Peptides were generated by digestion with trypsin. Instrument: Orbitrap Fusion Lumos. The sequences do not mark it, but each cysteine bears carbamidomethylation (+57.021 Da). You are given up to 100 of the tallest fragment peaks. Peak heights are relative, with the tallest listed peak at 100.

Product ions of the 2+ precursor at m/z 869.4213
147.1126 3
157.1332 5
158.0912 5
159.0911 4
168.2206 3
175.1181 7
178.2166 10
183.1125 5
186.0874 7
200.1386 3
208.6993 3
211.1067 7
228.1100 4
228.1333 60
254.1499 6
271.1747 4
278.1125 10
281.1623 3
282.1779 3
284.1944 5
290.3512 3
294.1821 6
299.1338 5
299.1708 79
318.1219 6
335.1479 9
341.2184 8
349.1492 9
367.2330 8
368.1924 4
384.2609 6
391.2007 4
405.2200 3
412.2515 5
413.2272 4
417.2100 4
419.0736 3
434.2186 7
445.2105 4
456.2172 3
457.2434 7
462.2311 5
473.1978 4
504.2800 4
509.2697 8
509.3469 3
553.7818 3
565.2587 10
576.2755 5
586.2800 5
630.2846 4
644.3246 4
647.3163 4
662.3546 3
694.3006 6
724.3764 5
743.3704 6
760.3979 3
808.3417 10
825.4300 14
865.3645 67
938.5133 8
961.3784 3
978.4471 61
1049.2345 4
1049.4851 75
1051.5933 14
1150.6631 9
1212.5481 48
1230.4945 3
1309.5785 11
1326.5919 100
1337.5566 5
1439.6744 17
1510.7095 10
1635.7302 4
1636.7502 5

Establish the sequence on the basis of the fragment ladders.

Given a precursor m/z of 869.4213 and a charge of 2+, the neutral mass equals 1736.828 Da.

y ladder, read from the C-terminal end, beginning with water plus a proton (19.018):
y1 175.1181: +156.1003 = R
y2 335.1479: +160.0298 = C(+57.02)
y3 434.2186: +99.0707 = V
y4 565.2587: +131.0401 = M
y5 694.3006: +129.0419 = E
y6 808.3417: +114.0411 = N
y7 865.3645: +57.0228 = G
y8 978.4471: +113.0826 = L/I
y9 1049.4851: +71.0380 = A
y10 1212.5481: +163.0630 = Y
y11 1326.5919: +114.0438 = N
y12 1439.6744: +113.0825 = L/I
y13 1510.7095: +71.0351 = A
Last y -> MH+ (whole peptide): 227.13 = a gap that could be A + R, or L/I + N, or Q + V

The b ladder begins at 1.007 (a proton) and is read from the N-terminus:
b2 228.1333: +227.1260 = a gap that could be A + R, or L/I + N, or Q + V
b3 299.1708: +71.0375 = A
b4 412.2515: +113.0807 = L/I
b? 760.3979: +348.1464 = an unread stretch

Together the steps give [gap 227.1260]ALNYALGNEMVCR, with each open stretch written as its mass. Read L as L or I.

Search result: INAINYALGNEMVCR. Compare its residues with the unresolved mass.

227.1260: IN, 227.127 by calculation
Total: 1736.834 Da calculated, 1736.828 Da from the precursor.

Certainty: near certain
Assignments: y11 = 1326.59 | b3 = 299.17 | y9 = 1049.49 | y7 = 865.36 | y8 = 978.45 | b2 = 228.13 | y10 = 1212.55 | y12 = 1439.67 | y4 = 565.26 | y13 = 1510.71 | internal-NY = 278.11 | y6 = 808.34 | internal-NYA = 349.15 | y2 = 335.15 | b5-NH3 = 509.27 | y1 = 175.12 | b2-NH3 = 211.11 | y3 = 434.22 | internal-NA = 186.09 | y2-NH3 = 318.12 | a4 = 384.26 | b7-NH3 = 743.37 | y5 = 694.30 | internal-AINY = 462.23 | y1-NH3 = 158.09 | b4 = 412.25 | a3 = 271.17 | b7 = 760.40 | a2 = 200.14 | b3-H2O = 281.16